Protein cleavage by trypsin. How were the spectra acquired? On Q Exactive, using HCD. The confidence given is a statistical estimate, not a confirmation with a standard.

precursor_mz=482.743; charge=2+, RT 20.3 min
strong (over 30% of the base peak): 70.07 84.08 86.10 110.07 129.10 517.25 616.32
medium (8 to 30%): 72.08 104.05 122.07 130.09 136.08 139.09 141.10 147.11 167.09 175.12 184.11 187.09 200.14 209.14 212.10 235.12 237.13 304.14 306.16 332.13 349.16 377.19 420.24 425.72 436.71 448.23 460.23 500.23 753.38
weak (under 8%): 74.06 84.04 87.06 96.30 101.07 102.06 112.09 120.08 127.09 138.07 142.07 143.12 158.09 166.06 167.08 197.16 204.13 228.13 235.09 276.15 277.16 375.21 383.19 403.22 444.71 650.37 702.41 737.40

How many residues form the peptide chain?
A total of 8 residues.

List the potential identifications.
(cam)-GPHVPNMR
Confidence: very likely, 85%

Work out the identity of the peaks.
70.07 immonium P
72.08 immonium V
87.06 a1
104.05 immonium M
110.07 immonium H
112.09 immonium R-NH3
158.09 y1-NH3
175.12 y1
184.11 a2
209.14 internal HV-CO
212.10 b2
235.12 internal PH
237.13 internal HV
306.16 y2
349.16 b3
377.19 y6++
425.72 y7++
448.23 b4
500.23 y4-NH3
517.25 y4
616.32 y5
753.38 y6

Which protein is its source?
Threonine--tRNA ligase (thrS, Q8XE27), residues 184 to 191.

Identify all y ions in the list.
y1, y2, y4, y5, y6 and y7.